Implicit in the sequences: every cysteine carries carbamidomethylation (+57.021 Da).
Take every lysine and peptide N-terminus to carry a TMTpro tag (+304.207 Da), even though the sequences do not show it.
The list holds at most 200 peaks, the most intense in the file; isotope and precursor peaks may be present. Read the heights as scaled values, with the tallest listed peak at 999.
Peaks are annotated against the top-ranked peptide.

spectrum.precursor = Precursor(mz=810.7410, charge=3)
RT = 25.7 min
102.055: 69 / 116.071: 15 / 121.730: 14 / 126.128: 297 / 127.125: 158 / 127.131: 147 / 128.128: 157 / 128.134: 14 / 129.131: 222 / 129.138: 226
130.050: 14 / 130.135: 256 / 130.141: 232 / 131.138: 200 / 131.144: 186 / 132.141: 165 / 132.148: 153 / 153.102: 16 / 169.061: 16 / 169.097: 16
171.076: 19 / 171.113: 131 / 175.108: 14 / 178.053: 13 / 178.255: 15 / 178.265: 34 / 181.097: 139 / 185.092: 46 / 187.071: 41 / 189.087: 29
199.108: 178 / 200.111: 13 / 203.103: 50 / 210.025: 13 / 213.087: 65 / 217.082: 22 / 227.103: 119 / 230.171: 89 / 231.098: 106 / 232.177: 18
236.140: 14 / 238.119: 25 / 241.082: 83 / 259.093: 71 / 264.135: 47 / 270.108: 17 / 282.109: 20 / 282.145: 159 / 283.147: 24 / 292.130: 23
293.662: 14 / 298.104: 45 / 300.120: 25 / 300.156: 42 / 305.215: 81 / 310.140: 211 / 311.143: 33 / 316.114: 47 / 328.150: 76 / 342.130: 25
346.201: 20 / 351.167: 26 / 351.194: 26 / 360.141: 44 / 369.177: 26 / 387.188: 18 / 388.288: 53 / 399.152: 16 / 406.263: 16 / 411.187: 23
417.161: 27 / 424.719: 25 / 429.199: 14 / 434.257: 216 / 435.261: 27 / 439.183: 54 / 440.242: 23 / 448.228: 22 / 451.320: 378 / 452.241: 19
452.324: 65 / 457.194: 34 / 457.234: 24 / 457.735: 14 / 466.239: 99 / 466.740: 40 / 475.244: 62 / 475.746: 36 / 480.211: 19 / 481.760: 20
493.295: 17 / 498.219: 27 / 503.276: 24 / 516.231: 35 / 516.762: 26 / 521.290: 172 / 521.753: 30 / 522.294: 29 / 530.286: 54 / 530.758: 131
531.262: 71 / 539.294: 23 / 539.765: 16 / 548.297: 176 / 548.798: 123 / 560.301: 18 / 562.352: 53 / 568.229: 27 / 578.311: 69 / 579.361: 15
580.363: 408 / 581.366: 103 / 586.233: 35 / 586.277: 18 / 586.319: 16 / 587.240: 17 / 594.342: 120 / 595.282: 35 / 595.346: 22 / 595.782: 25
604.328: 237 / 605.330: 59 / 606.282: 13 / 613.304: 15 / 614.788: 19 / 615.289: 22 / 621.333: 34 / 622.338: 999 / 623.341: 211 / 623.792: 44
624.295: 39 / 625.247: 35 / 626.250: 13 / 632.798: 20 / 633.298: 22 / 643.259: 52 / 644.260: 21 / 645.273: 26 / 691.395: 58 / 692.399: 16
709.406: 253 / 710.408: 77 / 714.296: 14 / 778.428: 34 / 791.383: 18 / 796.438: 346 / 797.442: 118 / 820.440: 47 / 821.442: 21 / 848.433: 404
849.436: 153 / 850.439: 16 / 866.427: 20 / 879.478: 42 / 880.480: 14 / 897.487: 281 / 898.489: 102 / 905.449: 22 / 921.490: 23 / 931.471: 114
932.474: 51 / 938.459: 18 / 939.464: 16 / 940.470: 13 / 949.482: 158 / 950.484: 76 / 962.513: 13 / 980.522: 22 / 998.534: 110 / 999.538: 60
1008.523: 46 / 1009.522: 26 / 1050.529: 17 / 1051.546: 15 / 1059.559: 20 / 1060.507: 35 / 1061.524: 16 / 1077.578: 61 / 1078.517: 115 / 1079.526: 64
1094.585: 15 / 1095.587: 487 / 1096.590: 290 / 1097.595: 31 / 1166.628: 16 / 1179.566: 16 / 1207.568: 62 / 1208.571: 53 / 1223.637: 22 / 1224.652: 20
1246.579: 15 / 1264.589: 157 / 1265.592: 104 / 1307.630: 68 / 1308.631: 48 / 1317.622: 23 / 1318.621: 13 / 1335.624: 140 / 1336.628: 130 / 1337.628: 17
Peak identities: y1 451.32, y2 580.36, y3 709.41, y4 796.44, y5 897.49, y6 998.53, y7 1095.59, y7^2+ 548.30, y8 1166.63, y9 1223.64, b1 434.26, b2 521.29, b3 622.34, b5 848.43, b6 949.48, b7 1078.52, b8 1207.57, b9 1264.59, b10 1335.62, y2-H2O 562.35, y3-H2O 691.40, y3-H2O^2+ 346.20, y4-H2O 778.43, y5-H2O 879.48, y5-H2O^2+ 440.24, y6-H2O 980.52, y7-H2O 1077.58, y7-H2O^2+ 539.29, b2-H2O 503.28, b3-H2O 604.33, b6-H2O 931.47, b7-H2O 1060.51, b9-H2O 1246.58, b10-H2O 1317.62, a1 406.26, a2 493.30, a3 594.34, a5 820.44, a6 921.49, a7 1050.53, a8 1179.57, a10 1307.63, internal EG-H2O 169.06, internal AP 169.10, internal ST-H2O 171.08, internal TP-CO 171.11, internal TT-CO 175.11, internal TP-H2O 181.10, internal TT-H2O 185.09, internal EG 187.07, internal ST 189.09, internal TP 199.11, internal TT 203.10, internal ET-H2O 213.09, internal SE 217.08, internal PE 227.10, internal ET 231.10, internal EE-H2O 241.08, internal EE 259.09, internal PTT-H2O 282.15, internal EEG-H2O 298.10, internal PTT 300.16, internal TPE-H2O 310.14, internal EEG 316.11, internal TPE 328.15, internal ETE-H2O 342.13, internal ETE 360.14, internal PTTS 387.19, internal TEEG 417.16, internal TPET 429.20, internal PETE 457.19, internal PTTSE 516.23, internal PETEE 586.23, internal PETEEG 643.26, internal PTTSEE 645.27, Imm-E 102.06, cleaved tag 305.22, reporter 126.13, reporter 127.13, reporter 127.13, reporter 128.13, reporter 128.13, reporter 129.13, reporter 129.14, reporter 130.14, reporter 130.14, reporter 131.14, reporter 131.14, reporter 132.14, reporter 132.15, internal TP M+1 200.11, internal PTT-H2O M+1 283.15, internal TPE-H2O M+1 311.14, b1 M+1 435.26, y1 M+1 452.32, b2 M+1 522.29, y7^2+ M+1 548.80, y2 M+1 581.37, internal PETEE M+1 587.24, a3 M+1 595.35, b3-H2O M+1 605.33, b3 M+1 623.34, internal PETEEG M+1 644.26, y3-H2O M+1 692.40, y3 M+1 710.41, y4 M+1 797.44, a5 M+1 821.44, b5 M+1 849.44, b5 M+2 850.44, y5-H2O M+1 880.48, y5 M+1 898.49, b6-H2O M+1 932.47, b6 M+1 950.48, y6 M+1 999.54, b7 M+1 1079.53, y7 M+1 1096.59, y7 M+2 1097.60, b8 M+1 1208.57, b9 M+1 1265.59, a10 M+1 1308.63, b10-H2O M+1 1318.62, b10 M+1 1336.63, b10 M+2 1337.63
Leading candidate: ESTPETEEGAPTTSEEK
Est. probability: 99%
Not ruled out: none
Modifications: only the fixed ones
Formula: C89[13C]14H166N20[15N]4O42
Calculated monoisotopic mass: 2429.1943 Da
Precursor mass error: +2.8 ppm
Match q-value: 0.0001
Protein match: Small muscular protein (Smpx, Q9DC77)
Position in protein: 35-51
Protein's organism: Mus musculus
Residues whose order the peaks leave open: P4-E5

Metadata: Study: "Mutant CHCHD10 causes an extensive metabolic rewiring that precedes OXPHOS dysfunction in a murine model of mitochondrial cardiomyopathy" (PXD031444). Material from Mus musculus was analysed. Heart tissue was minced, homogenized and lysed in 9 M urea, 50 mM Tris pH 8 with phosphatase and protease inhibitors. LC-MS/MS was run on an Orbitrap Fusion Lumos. Sample details: material: heart. The digest was prepared with trypsin. Mass spectrometer: Orbitrap Fusion Lumos. Fragmentation method: HCD.